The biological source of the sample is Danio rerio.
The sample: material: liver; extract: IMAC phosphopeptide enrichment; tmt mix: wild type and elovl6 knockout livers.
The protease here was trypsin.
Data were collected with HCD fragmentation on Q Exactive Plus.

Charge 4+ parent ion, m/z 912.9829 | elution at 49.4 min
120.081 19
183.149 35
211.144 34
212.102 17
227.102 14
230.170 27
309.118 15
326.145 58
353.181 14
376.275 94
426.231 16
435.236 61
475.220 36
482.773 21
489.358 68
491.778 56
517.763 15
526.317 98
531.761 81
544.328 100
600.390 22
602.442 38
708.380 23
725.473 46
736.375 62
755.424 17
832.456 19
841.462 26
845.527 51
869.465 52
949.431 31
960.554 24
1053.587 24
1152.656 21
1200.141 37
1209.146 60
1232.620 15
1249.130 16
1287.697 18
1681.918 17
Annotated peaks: 376.275 [y(1)+], 489.358 [y(2)+], 602.442 [y(3)+], 845.527 [y(6)+], 960.554 [y(7)+], 1287.697 [y(10)+], 1681.918 [y(14)+], 841.462 [y(14)++], 1249.130 [y(21)++], 544.328 [b(4)+], 755.424 [b(6)+], 869.465 [b(7)+], 1053.587 [b(9)+], 1152.656 [b(10)+], 832.456 [y(14)-H2O++], 526.317 [b(4)-H2O+], 183.149 [int PL-CO], 211.144 [int PL], 212.102 [int PN], 326.145 [int PNN], 230.170 [whole tag]
Proposed sequence: (tmt)-AGSVPNNIAVPLY(ph)GPAHPPLSPTEN(deam)GGELLK(tmt)
Reliability: probable, 90%
Mods: a TMT 6/10/11-plex tag on the N-terminus, phosphorylation on Y13, deamidation on N25 and a TMT 6/10/11-plex tag on K31
Elemental formula: C156[13C]8H261N38[15N]2O51P
Theoretical neutral mass: 3647.9006 Da
Backbone bonds with an ion: 12 of 30
Protein: Rho guanine nucleotide exchange factor 1 isoform X1 (arhgef1, A0A8M9P7X5)
Neutral mass: 3647.902 Da
Residues whose order the peaks leave open: A1-V4, P5-N6, I8-A9, P11-H17, P18-S21, P22-E24, G26-E28